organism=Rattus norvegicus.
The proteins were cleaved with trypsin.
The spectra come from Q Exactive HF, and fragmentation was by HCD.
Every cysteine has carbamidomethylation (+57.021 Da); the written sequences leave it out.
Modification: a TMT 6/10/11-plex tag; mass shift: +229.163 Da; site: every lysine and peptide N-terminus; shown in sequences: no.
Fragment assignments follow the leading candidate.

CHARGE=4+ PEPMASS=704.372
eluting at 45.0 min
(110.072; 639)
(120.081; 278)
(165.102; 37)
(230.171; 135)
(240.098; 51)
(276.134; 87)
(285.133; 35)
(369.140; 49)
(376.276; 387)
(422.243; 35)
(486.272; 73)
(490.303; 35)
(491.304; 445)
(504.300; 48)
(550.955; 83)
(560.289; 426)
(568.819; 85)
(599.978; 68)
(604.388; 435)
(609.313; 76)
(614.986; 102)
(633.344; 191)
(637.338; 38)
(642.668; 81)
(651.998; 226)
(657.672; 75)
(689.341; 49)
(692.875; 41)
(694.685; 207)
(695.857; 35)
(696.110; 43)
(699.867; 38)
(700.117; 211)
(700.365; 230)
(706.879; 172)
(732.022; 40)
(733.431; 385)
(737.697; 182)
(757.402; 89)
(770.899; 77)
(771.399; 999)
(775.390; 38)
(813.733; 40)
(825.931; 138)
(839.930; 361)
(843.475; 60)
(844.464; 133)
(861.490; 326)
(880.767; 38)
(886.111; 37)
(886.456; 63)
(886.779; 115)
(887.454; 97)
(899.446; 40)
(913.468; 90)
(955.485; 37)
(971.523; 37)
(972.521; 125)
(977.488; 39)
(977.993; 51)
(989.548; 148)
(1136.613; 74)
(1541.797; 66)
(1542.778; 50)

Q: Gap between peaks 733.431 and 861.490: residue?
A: It works out to 128.059, which fits glutamine (Q) (residue mass 128.059).

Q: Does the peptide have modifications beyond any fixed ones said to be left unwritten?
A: No, none to report.

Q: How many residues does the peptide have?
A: 16 amino acid residues.

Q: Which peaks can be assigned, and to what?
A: 376.276 (y1) | 491.304 (y2) | 604.388 (y3) | 733.431 (y4) | 861.490 (y5) | 989.548 (y6) | 637.338 (y8++) | 775.390 (y10++) | 504.300 (b4++) | 568.819 (b5++) | 633.344 (b6++) | 706.879 (b7++) | 1541.797 (b8) | 771.399 (b8++) | 839.930 (b9++) | 560.289 (b9+++) | 913.468 (b10++) | 609.313 (b10+++) | 977.488 (b11++) | 651.998 (b11+++) | 694.685 (b12+++) | 737.697 (b13+++) | 813.733 (b15+++) | 843.475 (y5-H2O) | 844.464 (y5-NH3) | 422.243 (y5-H2O++) | 972.521 (y6-NH3) | 486.272 (y6-H2O++) | 699.867 (precursor-H2O++++) | 700.117 (precursor-NH3++++) | 276.134 (int(FQ)) | 285.133 (int(HF)) | 110.072 (imm(H)) | 120.081 (imm(F)) | 230.171 (whole tag) | 700.365 (precursor-NH3++++ 13C) | 977.993 (b11++ 13C)

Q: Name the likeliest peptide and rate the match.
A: EKYQEEFEHFQQELDK
Confidence: high
Alternative assignments: none in contention

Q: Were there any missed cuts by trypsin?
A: Count: 1. Location: after K2.

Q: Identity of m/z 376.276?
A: m/z 376.276 is assigned as y1, that is, the last residue (K), charge 1+.